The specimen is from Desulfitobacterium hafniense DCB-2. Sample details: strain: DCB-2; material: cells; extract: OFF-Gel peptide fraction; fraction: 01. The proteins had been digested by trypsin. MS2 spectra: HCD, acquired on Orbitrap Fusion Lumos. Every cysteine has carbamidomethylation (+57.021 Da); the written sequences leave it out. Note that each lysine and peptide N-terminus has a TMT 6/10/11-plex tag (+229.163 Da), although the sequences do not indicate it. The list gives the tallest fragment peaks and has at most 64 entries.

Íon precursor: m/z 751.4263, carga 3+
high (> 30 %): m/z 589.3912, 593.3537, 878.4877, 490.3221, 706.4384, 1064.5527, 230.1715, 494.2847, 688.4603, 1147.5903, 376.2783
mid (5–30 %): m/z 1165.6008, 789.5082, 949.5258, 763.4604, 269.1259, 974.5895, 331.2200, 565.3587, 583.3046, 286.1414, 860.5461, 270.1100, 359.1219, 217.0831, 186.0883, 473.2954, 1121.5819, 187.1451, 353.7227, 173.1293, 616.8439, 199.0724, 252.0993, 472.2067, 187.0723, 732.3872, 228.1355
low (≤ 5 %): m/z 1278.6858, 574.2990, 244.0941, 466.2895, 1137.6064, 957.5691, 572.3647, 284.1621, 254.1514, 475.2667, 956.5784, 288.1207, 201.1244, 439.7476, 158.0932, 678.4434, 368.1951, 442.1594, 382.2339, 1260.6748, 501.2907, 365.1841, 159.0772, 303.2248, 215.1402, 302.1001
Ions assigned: y1 +K (376.2783) | y2 +N (490.3221) | y3 +V (589.3912) | y4 +V (688.4603) | y5 +T (789.5082) | y6 +A (860.5461) | y7 +N (974.5895) | b1 +T (331.2200) | b2 +Y (494.2847) | b3 +V (593.3537) | b4 +L (706.4384) | b5 +G (763.4604) | b6 +D (878.4877) | b7 +A (949.5258) | b8 +D (1064.5527) | b9 +T (1165.6008) | b10 +I (1278.6858) | y2-NH3 (473.2954) | y3-NH3 (572.3647) | y7-H2O (956.5784) | y7-NH3 (957.5691) | b9-H2O (1147.5903) | b10-H2O (1260.6748) | a1 (303.2248) | a2 (466.2895) | a3 (565.3587) | a4 (678.4434) | a9 (1137.6064) | NA-CO internal (158.0932) | DA-CO internal (159.0772) | TV-CO internal (173.1293) | NA internal (186.0883) | DA internal (187.0723) | TI-CO internal (187.1451) | DT-H2O internal (199.0724) | TV internal (201.1244) | TI internal (215.1402) | DT internal (217.0831) | IN internal (228.1355) | GDA internal (244.0941) | ADT-H2O internal (270.1100) | LGD internal (286.1414) | ADT internal (288.1207) | DAD internal (302.1001) | GDAD internal (359.1219) | intact tag (230.1715)
Suggested sequence: TYVLGDADTINATVVNK, near certain, 99%
Modified residues: only the fixed ones; Error: +4.7 ppm; Matched intensity: 90%; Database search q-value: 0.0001; Organism: Desulfitobacterium hafniense; Stretches of unproven order: none